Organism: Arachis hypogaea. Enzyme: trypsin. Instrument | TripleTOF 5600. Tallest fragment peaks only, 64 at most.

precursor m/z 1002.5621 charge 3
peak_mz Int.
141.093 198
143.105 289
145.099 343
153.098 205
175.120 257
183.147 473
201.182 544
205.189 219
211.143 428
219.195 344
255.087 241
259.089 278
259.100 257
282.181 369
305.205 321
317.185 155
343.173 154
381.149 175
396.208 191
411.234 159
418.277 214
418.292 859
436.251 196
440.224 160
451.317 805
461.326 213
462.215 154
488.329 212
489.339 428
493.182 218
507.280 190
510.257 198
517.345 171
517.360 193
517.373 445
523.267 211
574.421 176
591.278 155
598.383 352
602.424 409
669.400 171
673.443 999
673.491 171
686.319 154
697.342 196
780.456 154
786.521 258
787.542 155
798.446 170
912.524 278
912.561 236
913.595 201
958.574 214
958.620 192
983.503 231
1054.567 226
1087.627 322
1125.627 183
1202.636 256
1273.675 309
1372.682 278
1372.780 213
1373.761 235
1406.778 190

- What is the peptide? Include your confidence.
  [iTRAQ8plex]-LALALGDENAVPMPIAAAANEAFK[iTRAQ8plex], very high, 99%

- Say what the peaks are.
  - int(PIA), 282.181
- b1+, 418.292
- y1+, 451.317
- b2+, 489.339
- a3+, 574.421
- y2+, 598.383
- b3+, 602.424
- b4+, 673.443
- y4-H2O+, 780.456
- y5+, 912.524
- b7+, 958.574
- y7+, 1054.567
- b8+, 1087.627
- y8+, 1125.627
- y21++, 1202.636
- y11+, 1406.778

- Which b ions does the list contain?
  b1, b2, b3, b4, b7 and b8.

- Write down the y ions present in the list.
  y1, y2, y5, y7, y8, y11 and y21.

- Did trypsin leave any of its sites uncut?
  Zero missed sites.

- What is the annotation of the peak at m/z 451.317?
  The peak at m/z 451.317 is y1+: the last residue (K), charge 1+.